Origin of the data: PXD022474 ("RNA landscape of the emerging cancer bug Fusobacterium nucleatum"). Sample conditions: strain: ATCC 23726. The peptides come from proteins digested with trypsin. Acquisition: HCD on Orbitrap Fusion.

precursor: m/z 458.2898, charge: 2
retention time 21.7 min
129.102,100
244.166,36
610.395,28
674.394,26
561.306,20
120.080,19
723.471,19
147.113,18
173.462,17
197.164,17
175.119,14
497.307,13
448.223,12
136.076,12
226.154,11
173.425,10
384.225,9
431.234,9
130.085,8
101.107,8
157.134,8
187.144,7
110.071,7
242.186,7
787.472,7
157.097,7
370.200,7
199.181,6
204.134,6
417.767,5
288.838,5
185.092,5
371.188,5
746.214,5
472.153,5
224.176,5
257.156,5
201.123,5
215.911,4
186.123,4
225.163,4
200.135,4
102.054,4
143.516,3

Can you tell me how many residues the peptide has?
The peptide has 8 residues.

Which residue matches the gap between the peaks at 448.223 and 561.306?
Gap 113.083: leucine or isoleucine (L/I), residue mass 113.084.

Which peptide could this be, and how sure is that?
KLLIGM(ox)PK (0.99)

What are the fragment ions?
129.10 is y1-H2O | 244.17 is y2 | 610.40 is y6-CH4SO | 674.39 is y6 | 561.31 is y5 | 147.11 is y1 | 497.31 is y5-CH4SO | 448.22 is y4 | 226.15 is y2-H2O | 384.23 is y4-CH4SO | 431.23 is int(LIGM(ox)) | 130.09 is y1-NH3 | 101.11 is a1 | 242.19 is b2 | 787.47 is y7 | 224.18 is b2-H2O

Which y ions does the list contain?
y1, y2, y4, y5, y6 and y7.

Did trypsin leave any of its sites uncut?
Yes; the enzyme missed 1, after K1.

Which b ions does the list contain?
b2.

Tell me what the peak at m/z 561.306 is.
m/z 561.306 represents y5, namely the last 5 residues (IGMPK), charge 1+.